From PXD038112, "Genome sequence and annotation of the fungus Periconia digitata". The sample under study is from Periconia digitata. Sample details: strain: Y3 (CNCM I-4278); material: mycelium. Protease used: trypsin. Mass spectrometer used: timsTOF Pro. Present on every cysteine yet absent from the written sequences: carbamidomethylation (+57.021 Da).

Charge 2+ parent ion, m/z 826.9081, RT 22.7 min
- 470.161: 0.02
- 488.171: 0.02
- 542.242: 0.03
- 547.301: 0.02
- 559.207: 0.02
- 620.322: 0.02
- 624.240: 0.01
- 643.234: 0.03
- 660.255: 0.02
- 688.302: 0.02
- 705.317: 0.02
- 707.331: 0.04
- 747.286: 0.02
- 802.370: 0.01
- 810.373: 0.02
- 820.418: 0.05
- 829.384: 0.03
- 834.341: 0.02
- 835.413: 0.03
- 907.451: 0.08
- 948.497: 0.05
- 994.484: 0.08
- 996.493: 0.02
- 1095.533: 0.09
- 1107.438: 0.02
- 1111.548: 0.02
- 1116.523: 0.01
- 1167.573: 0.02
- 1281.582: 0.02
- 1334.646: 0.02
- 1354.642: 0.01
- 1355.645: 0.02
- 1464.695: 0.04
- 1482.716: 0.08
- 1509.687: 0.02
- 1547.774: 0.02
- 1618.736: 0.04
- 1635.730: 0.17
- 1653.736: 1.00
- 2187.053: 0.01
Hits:
* AVQNEYLNTTSIDGK, probable
PTMs: none | Elemental formula: C70H113N19O27 | Calculated monoisotopic mass: 1651.8053 Da | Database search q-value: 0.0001
What each peak is: 1482.716 = y13, 948.497 = y9, 1464.695 = y13-H2O, 835.413 = y8, 705.317 = b6, 620.322 = y6, 1111.548 = y10, 1355.645 = y12+i, 1334.646 = b12, 1354.642 = y12, 1116.523 = b10-H2O
Probably mixed in: GSGGNDATSSLCSALEK (2+), giving 488.171 = b6, 559.207 = b7, 660.255 = b8, 707.331 = y6, 747.286 = b9, 820.418 = y7, 907.451 = y8, 994.484 = y9, 1095.533 = y10, 1107.438 = b12, 1509.687 = y15